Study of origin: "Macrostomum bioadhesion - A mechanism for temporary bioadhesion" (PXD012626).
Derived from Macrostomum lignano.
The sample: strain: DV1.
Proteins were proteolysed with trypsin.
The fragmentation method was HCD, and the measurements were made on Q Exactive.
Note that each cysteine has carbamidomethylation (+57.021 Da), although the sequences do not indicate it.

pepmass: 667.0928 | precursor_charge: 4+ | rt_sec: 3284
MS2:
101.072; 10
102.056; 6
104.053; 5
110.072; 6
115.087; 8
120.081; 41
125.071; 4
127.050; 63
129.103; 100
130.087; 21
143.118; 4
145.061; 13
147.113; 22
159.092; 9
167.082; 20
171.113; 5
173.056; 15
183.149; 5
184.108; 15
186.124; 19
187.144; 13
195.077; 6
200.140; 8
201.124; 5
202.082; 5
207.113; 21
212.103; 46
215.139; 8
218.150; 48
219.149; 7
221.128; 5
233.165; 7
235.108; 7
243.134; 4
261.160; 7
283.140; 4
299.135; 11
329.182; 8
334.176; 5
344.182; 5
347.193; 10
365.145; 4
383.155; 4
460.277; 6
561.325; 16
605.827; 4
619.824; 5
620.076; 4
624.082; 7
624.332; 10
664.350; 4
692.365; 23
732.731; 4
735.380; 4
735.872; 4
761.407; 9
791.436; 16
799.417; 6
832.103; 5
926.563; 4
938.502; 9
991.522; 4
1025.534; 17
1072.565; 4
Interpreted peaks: y_1 +K 147.113 | y_2 +A 218.150 | y_3 +E 347.193 | y_4 +L 460.277 | y_5 +T 561.325 | y_6 +M 692.365 | y_7 +V 791.436 | y_8 +F 938.502 | y_9 +S 1025.534 | y_11^2+ +GK 605.827 | y_21^3+ 761.407 | y_22^3+ +N 799.417 | y_23^4+ +P 624.082 | b_2 +GD 173.056 | y_1-H2O 129.103 | y_1-NH3 130.087 | y_2-H2O 200.140 | y_2-NH3 201.124 | y_3-H2O 329.182 | a_2 145.061 | int PNS 299.135 | int SFV 334.176 | int TLE 344.182 | imm. E 102.056 | imm. M 104.053 | imm. F 120.081 | y_23^4+ M+1 624.332
Match: GDPNSTIIRELGSDGKSFVMTLEAK (secure, 99%)
Molecular formula: C114H189N31O40S; Monoisotopic mass: 2664.3429 Da; Precursor error: -0.3 ppm; Share of listed intensity explained: 56%; Measured neutral mass: 2664.342 Da; Order not fixed by the main ion series: G1-D2, S5-D14, G15-K16